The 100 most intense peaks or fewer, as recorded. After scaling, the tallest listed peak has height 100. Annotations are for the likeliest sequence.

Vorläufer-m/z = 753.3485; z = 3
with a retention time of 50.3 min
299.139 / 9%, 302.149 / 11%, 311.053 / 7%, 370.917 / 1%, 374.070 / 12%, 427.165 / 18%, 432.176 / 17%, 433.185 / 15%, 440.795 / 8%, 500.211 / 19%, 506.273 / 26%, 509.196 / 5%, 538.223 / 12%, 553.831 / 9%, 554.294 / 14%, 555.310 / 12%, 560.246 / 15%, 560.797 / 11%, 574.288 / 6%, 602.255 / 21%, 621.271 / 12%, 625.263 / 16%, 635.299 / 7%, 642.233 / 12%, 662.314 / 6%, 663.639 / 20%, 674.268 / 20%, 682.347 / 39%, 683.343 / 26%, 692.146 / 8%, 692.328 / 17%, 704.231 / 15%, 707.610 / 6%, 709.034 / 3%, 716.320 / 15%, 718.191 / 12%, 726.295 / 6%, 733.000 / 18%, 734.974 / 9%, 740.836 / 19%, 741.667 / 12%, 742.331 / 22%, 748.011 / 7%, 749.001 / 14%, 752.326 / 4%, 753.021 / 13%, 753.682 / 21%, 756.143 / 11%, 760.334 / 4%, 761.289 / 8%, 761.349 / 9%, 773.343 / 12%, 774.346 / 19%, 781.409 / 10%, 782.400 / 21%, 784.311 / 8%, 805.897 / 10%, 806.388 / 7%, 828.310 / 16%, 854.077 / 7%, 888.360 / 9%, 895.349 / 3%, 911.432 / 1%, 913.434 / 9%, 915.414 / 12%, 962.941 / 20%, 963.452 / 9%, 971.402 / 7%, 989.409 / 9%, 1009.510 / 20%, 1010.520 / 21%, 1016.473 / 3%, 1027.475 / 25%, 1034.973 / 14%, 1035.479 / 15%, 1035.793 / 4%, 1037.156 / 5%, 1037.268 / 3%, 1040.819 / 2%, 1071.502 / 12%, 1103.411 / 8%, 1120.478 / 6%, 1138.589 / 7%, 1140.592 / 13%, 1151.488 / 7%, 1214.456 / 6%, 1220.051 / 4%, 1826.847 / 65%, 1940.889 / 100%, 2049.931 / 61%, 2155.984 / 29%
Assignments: 299.139 is b3-H2O | 500.211 is b5-H2O | 635.299 is y10++ | 682.347 is y5 | 692.328 is y11++ | 740.836 is y12-NH3++ | 742.331 is b7-H2O | 760.334 is b7 | 781.409 is y6 | 805.897 is y13++ | 971.402 is b9-NH3 | 1009.510 is y8 | 1010.520 is y8 iso1 | 1034.973 is y17++ | 1035.479 is y17++ iso1 | 1826.847 is y15 | 1940.889 is y16 | 2155.984 is y18
Peptide candidates:
1) TSQNSELNNMQ[Deamidated]DLVEDYKK isolated at M+1: probable
Matched intensity: 33%; Organism: Homo sapiens

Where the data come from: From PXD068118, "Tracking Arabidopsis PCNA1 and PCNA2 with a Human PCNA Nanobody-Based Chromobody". The specimen is from Arabidopsis thaliana. Sample details: material: flower buds; genotype: pPCNA1-PCNA1-TagRFP expressing; treatment: pull-down with RFP-Trap; extract: formaldehyde cross-linked RFP-Trap immunoprecipitate. The protease here was trypsin. The spectra were recorded on timsTOF Pro 2.